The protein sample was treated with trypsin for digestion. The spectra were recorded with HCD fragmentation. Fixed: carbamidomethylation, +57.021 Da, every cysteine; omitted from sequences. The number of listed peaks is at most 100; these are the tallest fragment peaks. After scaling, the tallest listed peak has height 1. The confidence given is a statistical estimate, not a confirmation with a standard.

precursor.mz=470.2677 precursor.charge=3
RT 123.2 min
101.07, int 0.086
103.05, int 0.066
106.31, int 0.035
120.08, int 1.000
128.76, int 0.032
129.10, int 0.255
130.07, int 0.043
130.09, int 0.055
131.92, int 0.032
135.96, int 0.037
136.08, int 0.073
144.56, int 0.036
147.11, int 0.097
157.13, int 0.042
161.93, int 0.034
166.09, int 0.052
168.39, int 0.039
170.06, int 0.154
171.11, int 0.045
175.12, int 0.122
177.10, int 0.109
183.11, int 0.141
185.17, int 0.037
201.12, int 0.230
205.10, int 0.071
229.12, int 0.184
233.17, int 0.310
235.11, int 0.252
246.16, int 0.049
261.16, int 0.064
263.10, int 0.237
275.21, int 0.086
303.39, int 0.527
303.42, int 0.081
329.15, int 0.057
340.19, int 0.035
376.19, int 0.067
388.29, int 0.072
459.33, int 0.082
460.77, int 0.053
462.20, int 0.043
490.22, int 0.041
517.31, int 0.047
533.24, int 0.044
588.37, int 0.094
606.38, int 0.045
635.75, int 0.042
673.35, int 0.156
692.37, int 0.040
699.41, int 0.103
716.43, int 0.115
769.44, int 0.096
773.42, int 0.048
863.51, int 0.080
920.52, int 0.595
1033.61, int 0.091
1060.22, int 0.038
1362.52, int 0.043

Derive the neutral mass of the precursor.
The m/z less the proton mass (1.00728), all multiplied by 3, is 1407.781 Da.

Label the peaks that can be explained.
{"120.08": "imm(F)", "920.52": "y8", "233.17": "int FL-CO", "129.10": "y1-H2O", "235.11": "int DF-CO", "263.10": "int DF", "201.12": "a2", "229.12": "b2", "716.43": "y6", "177.10": "int GF-CO", "699.41": "y6-NH3", "147.11": "y1", "588.37": "y5", "1033.61": "y9", "275.21": "y2", "101.07": "imm(Q)", "459.33": "y4", "863.51": "y7", "388.29": "y3", "205.10": "int GF", "376.19": "b3", "261.16": "int FL", "329.15": "int QEA", "130.09": "y1-NH3", "460.77": "y8^2+", "517.31": "y9^2+", "171.11": "int LG", "462.20": "int GFQE"}

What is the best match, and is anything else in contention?
- LDFLGFQEALKK - secure

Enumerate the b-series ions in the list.
b2 and b3.

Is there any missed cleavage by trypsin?
1, on the C-terminal side of K11.